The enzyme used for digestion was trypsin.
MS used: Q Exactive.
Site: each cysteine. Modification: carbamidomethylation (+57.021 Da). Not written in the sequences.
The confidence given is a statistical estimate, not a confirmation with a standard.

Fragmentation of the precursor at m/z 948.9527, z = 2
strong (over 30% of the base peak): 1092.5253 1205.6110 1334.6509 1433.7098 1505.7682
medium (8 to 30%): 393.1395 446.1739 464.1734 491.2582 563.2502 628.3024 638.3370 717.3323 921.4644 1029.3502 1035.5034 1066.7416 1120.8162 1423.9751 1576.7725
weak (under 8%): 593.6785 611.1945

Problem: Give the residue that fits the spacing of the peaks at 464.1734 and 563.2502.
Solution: Gap 99.0768: valine (V), residue mass 99.0684.

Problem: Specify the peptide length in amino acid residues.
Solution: 18 residues.

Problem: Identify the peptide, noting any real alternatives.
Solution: {"SSM(ox)AAVEIGGGPWFGTWK": "almost certain"}

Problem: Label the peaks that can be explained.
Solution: y4 491.26 | y5 +F 638.34 | y7 +PW 921.46 | y9 +GG 1035.50 | y10 +G 1092.53 | y11 +I 1205.61 | y12 +E 1334.65 | y13 +V 1433.71 | b4 393.14 | b5 +A 464.17 | b6 +V 563.25 | b5-H2O 446.17

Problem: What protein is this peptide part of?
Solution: Tocopherol cyclase, chloroplastic (VTE1, Q94FY7), residues 436 to 453 (other genes whose proteins hold it: 1).

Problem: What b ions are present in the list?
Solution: b4, b5 and b6.

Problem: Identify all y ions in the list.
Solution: y4, y5, y7, y9, y10, y11, y12 and y13.

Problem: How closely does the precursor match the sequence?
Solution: Expected m/z 948.9511; deviation +1.7 ppm.